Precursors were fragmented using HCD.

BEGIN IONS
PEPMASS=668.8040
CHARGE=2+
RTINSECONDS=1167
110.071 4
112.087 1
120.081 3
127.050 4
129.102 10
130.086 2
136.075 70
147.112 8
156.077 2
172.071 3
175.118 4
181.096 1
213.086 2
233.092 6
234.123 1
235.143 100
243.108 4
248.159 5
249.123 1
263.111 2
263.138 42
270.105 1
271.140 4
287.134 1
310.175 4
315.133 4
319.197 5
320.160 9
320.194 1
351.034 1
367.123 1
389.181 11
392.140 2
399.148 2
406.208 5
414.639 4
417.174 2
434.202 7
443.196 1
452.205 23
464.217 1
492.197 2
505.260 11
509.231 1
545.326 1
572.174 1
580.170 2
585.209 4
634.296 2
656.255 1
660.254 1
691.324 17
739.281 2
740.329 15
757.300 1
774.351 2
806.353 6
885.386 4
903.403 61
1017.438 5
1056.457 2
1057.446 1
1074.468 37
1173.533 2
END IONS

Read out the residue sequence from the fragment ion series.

For precursor m/z 668.8040 and charge 2+: neutral mass 1335.593 Da.

y series, C-terminal end first, starting from the mass of water plus a proton (19.018):
y1 147.112: +128.094 = K
y2 248.159: +101.047 = T
y3 319.197: +71.038 = A
y? 505.260: +186.063 = a gap that may be W, or A + D, or E + G (this step gives no order)
y? 634.296: +129.036 = E
y? 691.324: +57.028 = G
y? 806.353: +115.029 = D
y? 903.403: +97.050 = P
y? 1017.438: +114.035 = N
y? 1074.468: +57.030 = G
y? 1173.533: +99.065 = V
MH+ exceeds the last y ion by 163.07, corresponding to Y

The b ladder begins at 1.007 (a proton) and is read from the N-terminus:
b2 263.138: +262.131 = a gap that may be V + Y (this step gives no order)
b3 320.160: +57.022 = G
b4 434.202: +114.042 = N

Combined: YVGNPDGE<gap 186.063>ATK. These steps give only the mass of each gap.

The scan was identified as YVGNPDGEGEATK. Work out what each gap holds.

186.063 Da is GE, whose residues add up to 186.064.
The peptide's calculated mass is 1335.594 Da.

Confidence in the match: 99%
Peak identities: 147.11 (y1+) | 248.16 (y2+) | 319.20 (y3+) | 505.26 (y5+) | 634.30 (y6+) | 691.32 (y7+) | 806.35 (y8+) | 903.40 (y9+) | 452.21 (y9++) | 1017.44 (y10+) | 509.23 (y10++) | 1074.47 (y11+) | 1173.53 (y12+) | 263.14 (b2+) | 320.16 (b3+) | 434.20 (b4+) | 129.10 (y1-H2O+) | 130.09 (y1-NH3+) | 885.39 (y9-H2O+) | 443.20 (y9-H2O++) | 1056.46 (y11-H2O+) | 1057.45 (y11-NH3+) | 417.17 (b4-NH3+) | 235.14 (a2+) | 406.21 (a4+) | 172.07 (internal-GN) | 213.09 (internal-PD) | 270.11 (internal-PDG) | 271.14 (internal-VGN) | 399.15 (internal-PDGE) | 585.21 (internal-PDGEGE) | 136.08 (imm. Y)